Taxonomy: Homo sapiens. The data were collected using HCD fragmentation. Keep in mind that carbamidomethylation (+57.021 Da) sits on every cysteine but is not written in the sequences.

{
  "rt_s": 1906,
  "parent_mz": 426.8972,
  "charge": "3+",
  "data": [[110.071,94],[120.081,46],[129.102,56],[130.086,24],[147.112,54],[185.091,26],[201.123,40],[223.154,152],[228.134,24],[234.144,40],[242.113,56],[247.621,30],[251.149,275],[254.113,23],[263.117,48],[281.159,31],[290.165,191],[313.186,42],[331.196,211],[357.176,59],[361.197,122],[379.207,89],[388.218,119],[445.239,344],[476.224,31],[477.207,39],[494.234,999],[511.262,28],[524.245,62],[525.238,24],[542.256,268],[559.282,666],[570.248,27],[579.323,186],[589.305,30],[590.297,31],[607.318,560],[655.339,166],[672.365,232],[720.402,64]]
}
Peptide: HIQDILNGGPSK (99%)
Chemical formula: C55H91N17O18 | Error: -2.4 ppm | Intensity explained: 91% | Protein: Uridine-cytidine kinase 2 (UCK2, Q9BZX2) | Location: 224-235 | Organism: Homo sapiens | Observed mass: 1277.670 Da | Order not fixed by the main ion series: H1-I2
Annotated peaks: 110.071: immonium H | 129.102: y1-H2O | 130.086: y1-NH3 | 147.112: y1 | 185.091: internal-PS | 223.154: a2 | 228.134: internal-LN | 234.144: y2 | 242.113: internal-GPS | 247.621: b4++ | 251.149: b2 | 313.186: y3-H2O | 331.196: y3 | 357.176: internal-IQD | 361.197: b3-H2O | 379.207: b3 | 388.218: y4 | 445.239: y5 | 476.224: b4-H2O | 477.207: b4-NH3 | 494.234: b4 | 542.256: y6-NH3 | 559.282: y6 | 579.323: a5 | 589.305: b5-H2O | 590.297: b5-NH3 | 607.318: b5 | 655.339: y7-NH3 | 672.365: y7 | 720.402: b6